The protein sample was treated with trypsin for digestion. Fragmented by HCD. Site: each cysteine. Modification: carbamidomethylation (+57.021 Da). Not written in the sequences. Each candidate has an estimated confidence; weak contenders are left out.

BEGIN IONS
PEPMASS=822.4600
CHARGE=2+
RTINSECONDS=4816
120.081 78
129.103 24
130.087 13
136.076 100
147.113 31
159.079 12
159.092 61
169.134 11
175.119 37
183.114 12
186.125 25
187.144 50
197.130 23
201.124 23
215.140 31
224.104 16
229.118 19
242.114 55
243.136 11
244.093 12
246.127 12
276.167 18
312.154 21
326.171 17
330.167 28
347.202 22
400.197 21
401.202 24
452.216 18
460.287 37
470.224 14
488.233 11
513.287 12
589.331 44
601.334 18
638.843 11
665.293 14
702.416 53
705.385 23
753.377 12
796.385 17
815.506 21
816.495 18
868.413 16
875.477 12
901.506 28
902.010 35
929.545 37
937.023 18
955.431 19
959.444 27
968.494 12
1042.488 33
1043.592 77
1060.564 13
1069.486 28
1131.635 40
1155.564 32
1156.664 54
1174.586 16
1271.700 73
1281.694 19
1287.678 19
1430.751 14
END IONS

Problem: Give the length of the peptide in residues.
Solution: Residues: 15.

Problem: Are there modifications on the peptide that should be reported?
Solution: Modifications to report: none.

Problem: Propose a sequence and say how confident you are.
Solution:
  ASTLDLNNLLELATR, strong

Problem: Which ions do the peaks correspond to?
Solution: {"159.08": "b2", "175.12": "y1", "242.11": "b3-H2O", "276.17": "y2", "312.15": "TLD-H2O internal", "330.17": "TLD internal", "347.20": "y3", "460.29": "y4", "470.22": "b5-H2O", "488.23": "b5", "513.29": "y9-H2O++", "589.33": "y5", "702.42": "y6", "815.51": "y7", "929.55": "y8", "1043.59": "y9", "1156.66": "y10", "1271.70": "y11"}
Probably mixed in: SDELTHLYTLILNSDNTYEVK (3+), giving y1 147.11, y6 753.38, b7 796.39, y7 868.41, b8 959.44, y9 1069.49